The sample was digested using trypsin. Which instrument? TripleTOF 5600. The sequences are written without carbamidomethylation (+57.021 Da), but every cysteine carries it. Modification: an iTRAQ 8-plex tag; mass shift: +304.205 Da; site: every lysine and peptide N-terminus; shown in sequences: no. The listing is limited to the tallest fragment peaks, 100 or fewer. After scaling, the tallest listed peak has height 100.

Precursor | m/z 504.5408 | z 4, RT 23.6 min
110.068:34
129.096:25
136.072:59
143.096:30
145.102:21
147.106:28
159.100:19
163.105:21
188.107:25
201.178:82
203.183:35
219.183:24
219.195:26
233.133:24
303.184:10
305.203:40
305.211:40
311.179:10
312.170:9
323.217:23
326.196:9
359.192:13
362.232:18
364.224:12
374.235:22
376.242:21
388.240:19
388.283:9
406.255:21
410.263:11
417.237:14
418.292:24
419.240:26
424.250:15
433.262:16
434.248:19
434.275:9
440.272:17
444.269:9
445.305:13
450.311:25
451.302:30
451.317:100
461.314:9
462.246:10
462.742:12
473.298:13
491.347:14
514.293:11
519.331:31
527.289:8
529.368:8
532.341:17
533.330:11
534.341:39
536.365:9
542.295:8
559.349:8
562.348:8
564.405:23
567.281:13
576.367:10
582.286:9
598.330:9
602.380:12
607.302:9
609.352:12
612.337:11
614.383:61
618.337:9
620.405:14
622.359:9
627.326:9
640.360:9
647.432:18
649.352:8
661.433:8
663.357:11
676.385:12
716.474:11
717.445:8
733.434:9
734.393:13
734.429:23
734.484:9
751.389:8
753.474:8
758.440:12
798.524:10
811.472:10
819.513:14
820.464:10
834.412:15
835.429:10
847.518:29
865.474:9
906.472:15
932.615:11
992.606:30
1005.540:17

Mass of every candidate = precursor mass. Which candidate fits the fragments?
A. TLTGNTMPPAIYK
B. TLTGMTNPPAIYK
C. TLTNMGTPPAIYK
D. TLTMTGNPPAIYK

Answer: C (TLTNMGTPPAIYK). Matched b and y fragment ions: 4 for A, 4 for B, 6 for C and 4 for D.

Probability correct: 98%
Peak annotations: 451.32 y1, 614.38 y2, 992.61 y6, 406.26 b1, 734.43 b4, 865.47 b5, 602.38 b3-H2O, 1005.54 b7-H2O, 491.35 a2, 305.21 whole tag